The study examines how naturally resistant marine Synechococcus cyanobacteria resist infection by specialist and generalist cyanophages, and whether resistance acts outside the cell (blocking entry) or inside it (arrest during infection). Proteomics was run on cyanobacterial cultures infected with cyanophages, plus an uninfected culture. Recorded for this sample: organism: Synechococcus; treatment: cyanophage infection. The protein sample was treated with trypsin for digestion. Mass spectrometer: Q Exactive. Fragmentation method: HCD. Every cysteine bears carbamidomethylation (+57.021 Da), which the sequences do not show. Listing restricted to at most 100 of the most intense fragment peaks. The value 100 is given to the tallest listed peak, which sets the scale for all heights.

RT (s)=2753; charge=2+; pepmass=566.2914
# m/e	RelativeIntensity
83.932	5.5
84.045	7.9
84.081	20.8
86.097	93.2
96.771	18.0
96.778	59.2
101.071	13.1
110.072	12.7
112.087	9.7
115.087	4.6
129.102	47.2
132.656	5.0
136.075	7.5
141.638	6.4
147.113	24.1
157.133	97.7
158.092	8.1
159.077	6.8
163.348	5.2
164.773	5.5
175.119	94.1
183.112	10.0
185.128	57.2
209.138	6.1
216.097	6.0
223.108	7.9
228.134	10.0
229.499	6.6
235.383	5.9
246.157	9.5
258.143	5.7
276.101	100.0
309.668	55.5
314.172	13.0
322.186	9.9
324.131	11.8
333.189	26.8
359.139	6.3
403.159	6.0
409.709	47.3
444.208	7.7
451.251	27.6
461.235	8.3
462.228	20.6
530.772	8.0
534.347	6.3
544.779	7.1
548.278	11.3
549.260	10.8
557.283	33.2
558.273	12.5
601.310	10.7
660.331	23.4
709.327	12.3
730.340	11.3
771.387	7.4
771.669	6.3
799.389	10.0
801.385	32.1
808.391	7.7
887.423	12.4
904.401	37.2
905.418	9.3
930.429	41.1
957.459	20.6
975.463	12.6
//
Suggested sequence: AIEAERESAR
Reliability: very strong
PTMs: none | Monoisotopic mass: 1130.5680 Da | Bonds covered: 8 of 9 | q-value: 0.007
Fragment matches:
84.045: imm(E-H2O)
86.097: imm(L/I)
112.087: imm(R-NH3)
157.133: a2
158.092: y1-NH3
159.077: int(SA)
175.119: y1
185.128: b2
246.157: y2
309.668: y5 2+
314.172: b3
333.189: y3
409.709: y7 2+
462.228: y4
530.772: y9 2+
557.283: precursor-H2O 2+
601.310: y5-NH3
730.340: y6-NH3
799.389: b7
801.385: y7-NH3
930.429: y8-NH3
957.459: b9